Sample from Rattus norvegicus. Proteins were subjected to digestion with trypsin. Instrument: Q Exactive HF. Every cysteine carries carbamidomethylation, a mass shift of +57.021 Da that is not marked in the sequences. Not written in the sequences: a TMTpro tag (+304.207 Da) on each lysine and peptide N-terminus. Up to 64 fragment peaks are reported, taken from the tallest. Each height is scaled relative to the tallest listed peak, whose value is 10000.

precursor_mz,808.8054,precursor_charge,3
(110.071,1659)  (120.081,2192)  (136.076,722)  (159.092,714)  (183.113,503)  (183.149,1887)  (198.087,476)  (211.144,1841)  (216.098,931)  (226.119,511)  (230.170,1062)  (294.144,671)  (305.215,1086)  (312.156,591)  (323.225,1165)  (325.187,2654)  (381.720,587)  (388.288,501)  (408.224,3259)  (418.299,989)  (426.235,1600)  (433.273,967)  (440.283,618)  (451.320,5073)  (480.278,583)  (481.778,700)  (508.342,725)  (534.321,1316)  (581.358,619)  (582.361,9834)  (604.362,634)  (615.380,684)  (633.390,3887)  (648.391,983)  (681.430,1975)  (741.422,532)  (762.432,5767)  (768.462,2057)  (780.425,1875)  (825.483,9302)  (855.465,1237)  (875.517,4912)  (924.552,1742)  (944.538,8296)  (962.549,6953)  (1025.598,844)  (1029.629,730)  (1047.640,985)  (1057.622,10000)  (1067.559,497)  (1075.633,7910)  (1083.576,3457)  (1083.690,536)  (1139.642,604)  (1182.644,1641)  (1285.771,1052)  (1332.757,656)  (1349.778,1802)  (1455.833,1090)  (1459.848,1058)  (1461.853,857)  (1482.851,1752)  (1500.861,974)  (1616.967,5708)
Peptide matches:
1. QTVEISLPLNTVGSVMK (confident)
Modifications: only the fixed ones; Formula: C95[13C]14H188N22[15N]4O32S; Calculated mass: 2423.3955 Da; From protein: AP-1 complex subunit beta-1 (Ap1b1, P52303); Observed mass: 2423.394 Da; Termini: one end was not made by the enzyme; Residues the ladder does not order: P8-L9
Identified fragments:
(110.071,1659) [?]  (120.081,2192) [?]  (136.076,722) [?]  (159.092,714) [?]  (183.113,503) [?]  (183.149,1887) [internal LP-CO]  (198.087,476) [internal NT-H2O]  (211.144,1841) [internal LP]  (216.098,931) [internal NT]  (226.119,511) [?]  (230.170,1062) [?]  (294.144,671) [?]  (305.215,1086) [intact tag]  (312.156,591) [?]  (323.225,1165) [?]  (325.187,2654) [internal PLN]  (381.720,587) [?]  (388.288,501) [?]  (408.224,3259) [?]  (418.299,989) [?]  (426.235,1600) [internal PLNT]  (433.273,967) [b1+]  (440.283,618) [?]  (451.320,5073) [y1+]  (480.278,583) [?]  (481.778,700) [?]  (508.342,725) [?]  (534.321,1316) [b2+]  (581.358,619) [?]  (582.361,9834) [y2+]  (604.362,634) [?]  (615.380,684) [b3-H2O+]  (633.390,3887) [b3+]  (648.391,983) [?]  (681.430,1975) [y3+]  (741.422,532) [?]  (762.432,5767) [b4+]  (768.462,2057) [y4+]  (780.425,1875) [?]  (825.483,9302) [y5+]  (855.465,1237) [?]  (875.517,4912) [b5+]  (924.552,1742) [y6+]  (944.538,8296) [b6-H2O+]  (962.549,6953) [b6+]  (1025.598,844) [y7+]  (1029.629,730) [?]  (1047.640,985) [a7+]  (1057.622,10000) [b7-H2O+]  (1067.559,497) [?]  (1075.633,7910) [b7+]  (1083.576,3457) [?]  (1083.690,536) [?]  (1139.642,604) [y8+]  (1182.644,1641) [?]  (1285.771,1052) [b9+]  (1332.757,656) [y10-NH3+]  (1349.778,1802) [y10+]  (1455.833,1090) [?]  (1459.848,1058) [?]  (1461.853,857) [?]  (1482.851,1752) [b11-H2O+]  (1500.861,974) [b11+]  (1616.967,5708) [?]